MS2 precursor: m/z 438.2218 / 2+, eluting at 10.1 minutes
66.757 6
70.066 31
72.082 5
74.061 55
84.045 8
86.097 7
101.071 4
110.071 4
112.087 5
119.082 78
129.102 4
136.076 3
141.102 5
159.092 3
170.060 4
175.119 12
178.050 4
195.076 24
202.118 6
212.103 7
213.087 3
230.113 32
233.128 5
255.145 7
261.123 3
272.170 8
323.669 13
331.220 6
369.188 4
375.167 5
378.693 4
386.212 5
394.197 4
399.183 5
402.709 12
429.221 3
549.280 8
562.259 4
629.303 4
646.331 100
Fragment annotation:
  70.066 immonium P
  74.061 a1+
  84.045 immonium Q-NH3
  101.071 immonium Q
  112.087 immonium R-NH3
  136.076 immonium Y
  175.119 y1+
  202.118 a2+
  212.103 b2-H2O+
  213.087 b2-NH3+
  230.113 b2+
  233.128 int(PY-CO)
  255.145 y2-NH3+
  261.123 int(PY)
  272.170 y2+
  323.669 y5++
  369.188 y3-NH3+
  375.167 int(PYN)
  386.212 y3+
  429.221 prec-H2O++
  549.280 y4+
  629.303 y5-NH3+
  646.331 y5+
Proposed peptides:
1. TQPYNPR - near certain
Mods: none; Molecular formula: C38H58N12O12; Calculated monoisotopic mass: 874.4297 Da; Mass error: -0.8 ppm; Explained intensity: 65%; Backbone bonds with an ion: 5 of 6; Protein: BP74 N-terminal domain-containing protein (MXAN_2165, Q1DAD5); Stretches of unproven order: T1-Q2

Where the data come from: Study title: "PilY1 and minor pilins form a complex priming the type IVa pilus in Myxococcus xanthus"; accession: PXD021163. Taxon: Myxococcus xanthus DK 1622. Experimental condition: strain: DK1622 derivative. Proteolysis was carried out with trypsin. Instrument | Q Exactive.